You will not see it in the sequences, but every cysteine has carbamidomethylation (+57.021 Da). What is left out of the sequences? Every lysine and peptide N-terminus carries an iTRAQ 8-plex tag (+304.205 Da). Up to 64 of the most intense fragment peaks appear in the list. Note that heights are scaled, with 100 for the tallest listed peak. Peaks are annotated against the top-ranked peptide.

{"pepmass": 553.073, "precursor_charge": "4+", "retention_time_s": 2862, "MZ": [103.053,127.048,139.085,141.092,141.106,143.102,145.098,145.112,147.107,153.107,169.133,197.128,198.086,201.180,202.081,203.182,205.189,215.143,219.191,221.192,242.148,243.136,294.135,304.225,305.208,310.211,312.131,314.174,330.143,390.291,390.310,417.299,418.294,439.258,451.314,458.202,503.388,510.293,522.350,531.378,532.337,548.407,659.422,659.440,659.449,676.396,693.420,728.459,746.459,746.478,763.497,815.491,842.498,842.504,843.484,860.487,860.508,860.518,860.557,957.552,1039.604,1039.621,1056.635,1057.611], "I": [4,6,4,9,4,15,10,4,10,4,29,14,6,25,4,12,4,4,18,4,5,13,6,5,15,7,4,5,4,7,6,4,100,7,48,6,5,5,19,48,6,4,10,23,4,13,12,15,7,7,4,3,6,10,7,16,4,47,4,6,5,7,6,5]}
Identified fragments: y1 +K at 451.314; y2 +A at 522.350; y4 +GN at 693.420; b1 +L at 418.294; b2 +L at 531.378; b3 +Q at 659.440; b4 +S at 746.478; b5 +N at 860.518; b6 +P at 957.552; b7 +V at 1056.635; y4-NH3 at 676.396; b4-H2O at 728.459; b5-H2O at 842.504; b5-NH3 at 843.484; b7-NH3 at 1039.604; a2 at 503.388; int. PV-CO at 169.133; int. PV at 197.128; int. SN at 202.081; int. LQ at 242.148; int. LE at 243.136; int. PVL at 310.211; int. PVLE at 439.258; int. PVLEA at 510.293
Assignment: LLQSNPVLEAFGNAK
Chance of being right: 99%
Formula: C86[13C]14H165N25[15N]2O28 | Calculated monoisotopic mass: 2208.2728 Da | Matched intensity: 61% | Bond coverage: 10 of 14 | Precursor neutral mass: 2208.263 Da

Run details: The origin of the sample is Mus musculus. The sample: material: cultured fibroblast cells; time: 24 h treatment; medium: DMEM with 10% fetal bovine serum; mixed in run: normal NIH-3T3 and Ras-transformed NIH-3T3 cells treated with vehicle (DMSO), geldanamycin, PU-H71 or pochoxime A. The protease here was trypsin. These spectra were measured on TripleTOF 5600.